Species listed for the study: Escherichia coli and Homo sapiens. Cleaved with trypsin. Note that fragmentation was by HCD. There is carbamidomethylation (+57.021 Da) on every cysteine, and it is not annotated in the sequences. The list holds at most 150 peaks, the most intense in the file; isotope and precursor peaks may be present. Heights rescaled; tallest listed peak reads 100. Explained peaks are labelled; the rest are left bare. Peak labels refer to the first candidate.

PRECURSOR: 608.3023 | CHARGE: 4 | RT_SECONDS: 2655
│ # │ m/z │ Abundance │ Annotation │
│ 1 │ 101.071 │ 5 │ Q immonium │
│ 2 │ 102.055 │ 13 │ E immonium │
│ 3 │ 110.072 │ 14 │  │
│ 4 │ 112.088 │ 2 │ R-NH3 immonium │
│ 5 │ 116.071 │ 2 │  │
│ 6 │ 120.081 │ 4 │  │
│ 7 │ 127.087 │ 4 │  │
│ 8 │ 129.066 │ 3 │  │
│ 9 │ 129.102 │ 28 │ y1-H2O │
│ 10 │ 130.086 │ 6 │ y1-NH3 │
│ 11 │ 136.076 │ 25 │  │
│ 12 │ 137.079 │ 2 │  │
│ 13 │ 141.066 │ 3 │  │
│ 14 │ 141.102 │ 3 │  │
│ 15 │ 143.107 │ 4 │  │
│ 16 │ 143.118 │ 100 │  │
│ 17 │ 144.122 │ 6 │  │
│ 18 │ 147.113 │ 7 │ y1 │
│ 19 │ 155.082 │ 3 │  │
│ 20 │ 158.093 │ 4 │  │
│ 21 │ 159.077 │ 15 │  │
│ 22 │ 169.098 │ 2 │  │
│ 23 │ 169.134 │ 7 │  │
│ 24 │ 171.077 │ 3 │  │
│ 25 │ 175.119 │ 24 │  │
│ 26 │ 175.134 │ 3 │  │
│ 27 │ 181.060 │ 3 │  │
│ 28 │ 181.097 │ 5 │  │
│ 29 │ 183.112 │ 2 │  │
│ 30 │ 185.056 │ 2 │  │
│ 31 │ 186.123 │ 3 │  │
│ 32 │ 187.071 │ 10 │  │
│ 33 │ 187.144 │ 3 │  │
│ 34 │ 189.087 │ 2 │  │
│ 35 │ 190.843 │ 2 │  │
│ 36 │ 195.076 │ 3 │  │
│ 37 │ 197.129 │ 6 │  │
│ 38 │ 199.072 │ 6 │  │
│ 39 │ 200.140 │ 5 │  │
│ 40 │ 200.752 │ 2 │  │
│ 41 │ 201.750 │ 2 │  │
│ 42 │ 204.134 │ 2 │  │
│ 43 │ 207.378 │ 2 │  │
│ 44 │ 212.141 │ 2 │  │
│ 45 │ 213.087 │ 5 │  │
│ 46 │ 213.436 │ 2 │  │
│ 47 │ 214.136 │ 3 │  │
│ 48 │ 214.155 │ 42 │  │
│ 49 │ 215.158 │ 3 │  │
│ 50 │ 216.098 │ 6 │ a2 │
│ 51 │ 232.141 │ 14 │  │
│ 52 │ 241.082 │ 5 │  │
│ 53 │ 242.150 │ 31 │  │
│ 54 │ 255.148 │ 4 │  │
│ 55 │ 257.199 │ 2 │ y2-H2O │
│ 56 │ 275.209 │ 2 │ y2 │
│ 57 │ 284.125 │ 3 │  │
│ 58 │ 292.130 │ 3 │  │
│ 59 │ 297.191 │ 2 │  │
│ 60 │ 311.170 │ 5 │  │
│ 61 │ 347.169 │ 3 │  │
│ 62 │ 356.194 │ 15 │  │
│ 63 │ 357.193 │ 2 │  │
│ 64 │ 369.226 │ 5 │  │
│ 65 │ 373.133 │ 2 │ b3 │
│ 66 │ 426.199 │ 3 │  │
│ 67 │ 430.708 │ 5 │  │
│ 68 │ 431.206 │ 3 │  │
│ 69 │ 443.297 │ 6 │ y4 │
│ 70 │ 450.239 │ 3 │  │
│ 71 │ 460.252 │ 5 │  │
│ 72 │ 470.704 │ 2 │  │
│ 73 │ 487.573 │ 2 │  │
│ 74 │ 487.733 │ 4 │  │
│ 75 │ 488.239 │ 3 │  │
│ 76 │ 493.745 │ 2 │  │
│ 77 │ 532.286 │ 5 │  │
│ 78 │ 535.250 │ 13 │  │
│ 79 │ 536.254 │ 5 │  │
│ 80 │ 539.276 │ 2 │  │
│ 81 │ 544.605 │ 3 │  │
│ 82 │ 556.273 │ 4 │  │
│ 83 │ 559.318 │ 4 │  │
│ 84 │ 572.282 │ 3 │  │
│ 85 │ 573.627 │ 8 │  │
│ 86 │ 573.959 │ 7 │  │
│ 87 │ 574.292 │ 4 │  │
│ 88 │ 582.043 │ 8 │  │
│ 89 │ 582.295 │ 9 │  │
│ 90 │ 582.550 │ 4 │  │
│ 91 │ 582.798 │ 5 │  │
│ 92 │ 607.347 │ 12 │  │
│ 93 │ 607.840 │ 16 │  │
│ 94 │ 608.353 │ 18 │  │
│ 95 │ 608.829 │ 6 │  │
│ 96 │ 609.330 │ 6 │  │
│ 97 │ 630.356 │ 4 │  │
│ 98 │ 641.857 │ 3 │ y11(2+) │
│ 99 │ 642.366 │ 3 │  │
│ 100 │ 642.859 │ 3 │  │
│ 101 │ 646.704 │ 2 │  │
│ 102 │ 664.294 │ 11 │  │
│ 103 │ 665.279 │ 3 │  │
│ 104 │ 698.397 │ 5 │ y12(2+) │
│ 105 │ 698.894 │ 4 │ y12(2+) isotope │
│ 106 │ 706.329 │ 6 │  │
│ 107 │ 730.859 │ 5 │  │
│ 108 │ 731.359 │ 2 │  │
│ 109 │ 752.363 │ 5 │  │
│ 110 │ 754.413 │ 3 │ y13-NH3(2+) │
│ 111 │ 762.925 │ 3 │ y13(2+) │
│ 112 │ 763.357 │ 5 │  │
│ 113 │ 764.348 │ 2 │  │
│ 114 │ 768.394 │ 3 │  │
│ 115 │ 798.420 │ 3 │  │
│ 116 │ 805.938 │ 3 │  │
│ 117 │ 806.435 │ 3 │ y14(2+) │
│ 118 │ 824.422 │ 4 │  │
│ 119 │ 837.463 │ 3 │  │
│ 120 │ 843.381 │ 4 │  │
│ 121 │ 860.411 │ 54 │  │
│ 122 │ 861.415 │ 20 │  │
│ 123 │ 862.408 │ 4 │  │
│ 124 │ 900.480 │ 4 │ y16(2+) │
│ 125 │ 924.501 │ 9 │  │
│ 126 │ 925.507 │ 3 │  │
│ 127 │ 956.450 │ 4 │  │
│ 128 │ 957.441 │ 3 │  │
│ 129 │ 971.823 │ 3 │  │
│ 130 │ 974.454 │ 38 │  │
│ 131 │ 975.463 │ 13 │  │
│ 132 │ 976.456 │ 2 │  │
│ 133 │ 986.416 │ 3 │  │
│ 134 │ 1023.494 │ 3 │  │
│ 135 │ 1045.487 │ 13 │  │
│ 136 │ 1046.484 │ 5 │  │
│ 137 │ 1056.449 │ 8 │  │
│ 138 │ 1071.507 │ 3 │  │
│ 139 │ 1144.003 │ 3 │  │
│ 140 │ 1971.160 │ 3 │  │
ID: NEEEESTSQ(deam)IERPLSQEPAKK
Probability correct: 65%
Next best: NEEEESTSQIERPLSQEPAKK selected as M+1 (25%)
The extra dalton could be deamidation or an isotope peak.
Protein: RNA-binding protein 34 (RBM34, P42696)
Precursor neutral mass: 2429.180 Da